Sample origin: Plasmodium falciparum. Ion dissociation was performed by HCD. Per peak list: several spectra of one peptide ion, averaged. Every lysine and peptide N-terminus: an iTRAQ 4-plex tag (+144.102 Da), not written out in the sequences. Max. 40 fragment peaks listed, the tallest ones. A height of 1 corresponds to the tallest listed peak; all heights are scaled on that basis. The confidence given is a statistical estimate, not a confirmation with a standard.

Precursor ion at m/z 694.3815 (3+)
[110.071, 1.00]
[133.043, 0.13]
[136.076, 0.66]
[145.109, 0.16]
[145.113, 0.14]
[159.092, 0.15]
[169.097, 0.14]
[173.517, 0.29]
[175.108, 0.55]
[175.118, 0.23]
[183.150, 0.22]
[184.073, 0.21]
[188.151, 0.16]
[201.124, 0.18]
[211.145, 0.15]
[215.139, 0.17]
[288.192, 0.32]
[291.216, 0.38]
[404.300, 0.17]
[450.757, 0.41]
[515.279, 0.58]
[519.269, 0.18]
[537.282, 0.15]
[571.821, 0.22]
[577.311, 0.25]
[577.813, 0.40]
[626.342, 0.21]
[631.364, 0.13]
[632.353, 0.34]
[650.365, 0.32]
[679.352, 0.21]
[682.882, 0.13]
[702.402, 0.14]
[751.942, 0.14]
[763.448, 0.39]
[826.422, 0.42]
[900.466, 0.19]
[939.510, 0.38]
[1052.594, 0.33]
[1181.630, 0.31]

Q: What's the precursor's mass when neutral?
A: Take the m/z, subtract 1.00728, multiply what remains by 3, and you get 2080.123 Da.

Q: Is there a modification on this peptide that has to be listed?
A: No.

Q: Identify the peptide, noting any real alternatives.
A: {"FASSLLHELLFINYNR": 0.99}

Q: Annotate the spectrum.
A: imm. H at 110.071, imm. Y at 136.076, b(8)++ at 515.279, y(6)+ at 826.422, b(7)++ at 450.757, b(6)+ at 763.448, y(7)+ at 939.510, b(5)-H2O+ at 632.353, y(8)+ at 1052.594, b(5)+ at 650.365, y(9)+ at 1181.630, y(1)+ at 175.118, b(9)++ at 571.821, y(5)+ at 679.352, SL internal at 201.124, b(4)-H2O+ at 519.269, tag ion at 145.109, b(4)+ at 537.282

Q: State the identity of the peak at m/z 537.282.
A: m/z 537.282 represents b(4)+, namely the first 4 residues (FASS), charge 1+.

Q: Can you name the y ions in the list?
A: y1, y5, y6, y7, y8 and y9.

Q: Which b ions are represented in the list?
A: b4, b5, b6, b7, b8 and b9.